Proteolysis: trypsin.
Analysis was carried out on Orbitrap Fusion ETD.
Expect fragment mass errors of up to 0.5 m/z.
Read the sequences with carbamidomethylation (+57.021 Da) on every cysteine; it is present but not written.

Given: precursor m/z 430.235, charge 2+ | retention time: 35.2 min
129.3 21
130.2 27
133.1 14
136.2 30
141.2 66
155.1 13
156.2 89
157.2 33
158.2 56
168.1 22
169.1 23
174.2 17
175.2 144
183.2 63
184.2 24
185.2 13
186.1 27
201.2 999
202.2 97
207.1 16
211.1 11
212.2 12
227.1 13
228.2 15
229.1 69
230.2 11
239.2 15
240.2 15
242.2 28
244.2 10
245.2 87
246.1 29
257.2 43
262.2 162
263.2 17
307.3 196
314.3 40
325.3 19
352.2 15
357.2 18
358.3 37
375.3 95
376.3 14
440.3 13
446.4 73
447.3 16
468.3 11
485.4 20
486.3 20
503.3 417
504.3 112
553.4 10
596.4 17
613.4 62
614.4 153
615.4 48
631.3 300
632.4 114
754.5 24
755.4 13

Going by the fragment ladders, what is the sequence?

Precursor neutral mass is 858.455 Da (m/z 430.235, charge state 2+).

y series | from C-terminus | start H2O + H+ (19.018):
y1 175.2: +156.2 = R
y2 262.2: +87.0 = S
y3 375.3: +113.1 = L/I
y4 446.4: +71.1 = A
y5 503.3: +56.9 = G
y6 631.3: +128.0 = K/Q
From the last y ion to the intact peptide (MH+): 228.2 = a mass that would fit D + L/I, or E + V, or M + P, or N + N

So far the sequence reads {228.2}(K/Q)GALSR, with masses in place of the unread parts. Any L could be I.

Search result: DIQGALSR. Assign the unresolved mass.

The gap of 228.2 is DI, calculated 228.111.
The whole peptide comes to 858.456 Da, against 858.455 measured.

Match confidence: almost certain, 99%
Peak identities: 175.2 (y1), 262.2 (y2), 375.3 (y3), 446.4 (y4), 503.3 (y5), 631.3 (y6), 229.1 (b2), 158.2 (y1-NH3), 245.2 (y2-NH3), 358.3 (y3-NH3), 486.3 (y5-NH3), 613.4 (y6-H2O), 614.4 (y6-NH3), 307.3 (y6-H2O(2+)), 201.2 (a2), 376.3 (y3 M+1), 447.3 (y4 M+1), 504.3 (y5 M+1), 615.4 (y6-NH3 M+1), 632.4 (y6 M+1)